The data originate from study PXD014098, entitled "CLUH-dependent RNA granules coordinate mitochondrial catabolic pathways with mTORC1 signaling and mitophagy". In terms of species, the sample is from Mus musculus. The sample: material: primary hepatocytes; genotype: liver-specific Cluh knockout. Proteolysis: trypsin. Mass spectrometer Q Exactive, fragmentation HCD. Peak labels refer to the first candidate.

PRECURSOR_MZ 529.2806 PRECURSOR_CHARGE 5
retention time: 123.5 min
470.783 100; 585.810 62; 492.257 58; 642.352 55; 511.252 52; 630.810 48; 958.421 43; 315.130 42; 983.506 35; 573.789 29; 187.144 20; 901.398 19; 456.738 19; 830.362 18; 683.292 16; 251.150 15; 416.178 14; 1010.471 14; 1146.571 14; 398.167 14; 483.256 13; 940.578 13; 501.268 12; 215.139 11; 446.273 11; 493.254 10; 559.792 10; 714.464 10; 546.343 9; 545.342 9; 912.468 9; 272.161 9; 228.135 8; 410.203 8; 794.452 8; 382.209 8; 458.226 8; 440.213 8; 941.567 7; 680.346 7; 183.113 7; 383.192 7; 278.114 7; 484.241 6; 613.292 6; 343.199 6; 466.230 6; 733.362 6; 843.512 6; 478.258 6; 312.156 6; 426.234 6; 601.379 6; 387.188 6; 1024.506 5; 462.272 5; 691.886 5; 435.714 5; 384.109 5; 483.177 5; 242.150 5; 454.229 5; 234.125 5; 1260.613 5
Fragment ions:
251.150 → b_2
278.114 → int YN
456.738 → b_8^2
462.272 → y_8-NH3^2
470.783 → y_8^2
483.256 → b_9-H2O^2
492.257 → b_9^2
573.789 → b_10^2
585.810 → y_10^2
601.379 → y_5
630.810 → b_11^2
642.352 → y_11^2
680.346 → b_12^2
691.886 → y_12^2
714.464 → y_6
843.512 → y_7
912.468 → b_8
983.506 → b_9
1146.571 → b_10
1260.613 → b_11
Suggested sequence: LHGVRDYAAYNVLDDPELRQGIK
Reliability: very strong
Competing matches: none close
Mods: none | Molecular formula: C117H184N34O36 | Calculated monoisotopic mass: 2641.3612 Da | Explained intensity: 50% | Bonds covered: 11 of 22 | From protein: Glutaredoxin-related protein 5, mitochondrial (Glrx5, Q80Y14) | Residues the ladder does not order: L1-H2, G3-A8, R19-K23